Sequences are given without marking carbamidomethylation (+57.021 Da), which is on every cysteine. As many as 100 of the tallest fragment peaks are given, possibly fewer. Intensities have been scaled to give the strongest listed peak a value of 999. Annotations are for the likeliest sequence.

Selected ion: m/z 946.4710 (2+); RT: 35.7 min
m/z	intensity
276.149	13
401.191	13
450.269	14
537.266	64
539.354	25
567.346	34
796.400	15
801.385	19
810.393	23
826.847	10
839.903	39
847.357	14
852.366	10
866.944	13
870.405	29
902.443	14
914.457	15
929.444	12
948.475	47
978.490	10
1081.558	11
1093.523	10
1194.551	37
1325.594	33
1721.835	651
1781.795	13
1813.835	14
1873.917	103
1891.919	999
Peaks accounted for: 276.149 [y(2)] | 537.266 [y(4)] | 978.490 [y(8)] | 1093.523 [y(9)] | 1194.551 [y(10)] | 1325.594 [y(11)] | 1721.835 [y(15)] | 567.346 [b(6)] | 914.457 [b(9)] | 902.443 [y(16)-NH3++] | 450.269 [b(5)-H2O] | 539.354 [a(6)]
Best hit: AVPSLVMTDEQAIFNEK, probable
Modified residues: none; Elemental formula: C83H134N20O28S; Monoisotopic mass: 1890.9397 Da; Intensity explained: 40%; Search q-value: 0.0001; Organism: Periconia digitata; Measured neutral mass: 1890.927 Da; Order taken from the database: A1-V2, P3-V6, E10-I13, F14-N15, E16-K17

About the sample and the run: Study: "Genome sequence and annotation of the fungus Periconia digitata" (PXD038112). The biological material was derived from Periconia digitata. Experimental condition: strain: Y3 (CNCM I-4278); material: mycelium. Digestion was done with trypsin. Instrument | timsTOF Pro.